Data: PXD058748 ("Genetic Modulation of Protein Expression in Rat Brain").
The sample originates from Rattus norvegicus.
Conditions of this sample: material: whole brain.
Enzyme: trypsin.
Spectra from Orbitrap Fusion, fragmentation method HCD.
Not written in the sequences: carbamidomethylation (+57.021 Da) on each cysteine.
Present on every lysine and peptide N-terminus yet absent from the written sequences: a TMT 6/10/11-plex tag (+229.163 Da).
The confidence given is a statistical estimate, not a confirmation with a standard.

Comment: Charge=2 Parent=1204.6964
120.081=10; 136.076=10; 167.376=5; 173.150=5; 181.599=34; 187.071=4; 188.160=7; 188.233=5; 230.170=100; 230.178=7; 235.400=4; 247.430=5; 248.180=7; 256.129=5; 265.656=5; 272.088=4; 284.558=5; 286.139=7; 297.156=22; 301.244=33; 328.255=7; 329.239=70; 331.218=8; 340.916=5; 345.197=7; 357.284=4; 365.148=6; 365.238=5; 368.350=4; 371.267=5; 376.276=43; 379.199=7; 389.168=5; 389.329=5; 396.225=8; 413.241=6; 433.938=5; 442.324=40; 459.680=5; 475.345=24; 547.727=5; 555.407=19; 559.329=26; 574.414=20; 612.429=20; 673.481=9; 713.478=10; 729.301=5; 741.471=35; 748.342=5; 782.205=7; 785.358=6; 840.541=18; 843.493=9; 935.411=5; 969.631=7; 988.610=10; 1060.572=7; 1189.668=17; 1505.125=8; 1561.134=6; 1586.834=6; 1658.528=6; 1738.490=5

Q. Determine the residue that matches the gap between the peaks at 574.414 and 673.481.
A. They sit 99.067 apart, and that matches valine (V) (residue mass 99.068).

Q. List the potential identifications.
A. VILGEVFSDYSPAQVVVK (high)

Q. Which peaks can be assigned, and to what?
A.
F immonium: 120.08
Y immonium: 136.08
GE internal: 187.07
cleaved tag: 230.17
SPA internal: 256.13
GEV internal: 286.14
PAQ internal: 297.16
a1: 301.24
b1: 329.24
y1: 376.28
PAQV internal: 396.23
ILGE internal: 413.24
b2: 442.32
y2: 475.35
b3: 555.41
y3: 574.41
b4: 612.43
y4: 673.48
a5: 713.48
b5: 741.47
b6: 840.54
y7: 969.63
b9: 1189.67

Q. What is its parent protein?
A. non-specific serine/threonine protein kinase (Lmtk3, F1LSB5), residues 173 to 190; it is shared, with other genes numbering 1.

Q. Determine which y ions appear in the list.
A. y1, y2, y3, y4 and y7.

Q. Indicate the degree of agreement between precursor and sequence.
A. With a calculated m/z of 1204.6957, the error comes to +0.6 ppm.

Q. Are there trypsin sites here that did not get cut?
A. None were missed.